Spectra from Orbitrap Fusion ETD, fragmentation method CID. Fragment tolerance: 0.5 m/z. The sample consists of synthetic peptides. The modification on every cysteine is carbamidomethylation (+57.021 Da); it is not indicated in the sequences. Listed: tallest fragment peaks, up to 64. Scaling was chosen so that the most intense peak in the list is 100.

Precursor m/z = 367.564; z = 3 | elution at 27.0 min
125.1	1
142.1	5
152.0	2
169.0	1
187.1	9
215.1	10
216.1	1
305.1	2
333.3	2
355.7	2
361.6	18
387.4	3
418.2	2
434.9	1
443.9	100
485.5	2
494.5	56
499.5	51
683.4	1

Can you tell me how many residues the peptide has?
The peptide has 11 residues.

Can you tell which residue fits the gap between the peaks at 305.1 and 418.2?
Gap: 113.1 | Match: leucine or isoleucine (L/I) | Residue mass: 113.1

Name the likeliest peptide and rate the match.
{"LTIRAGALTGK": "99%"}

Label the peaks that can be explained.
a2 or y2-NH3 187.1 | b2 215.1 | y3 305.1 | b7-H2O^2 333.3 | prec-H2O^3 361.6 | y8^2 387.4 | y4 418.2 | y9^2 443.9 | y10-H2O^2 485.5 | y10^2 494.5 | b7 683.4

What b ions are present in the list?
b2 and b7.

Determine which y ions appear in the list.
y3, y4, y8, y9 and y10.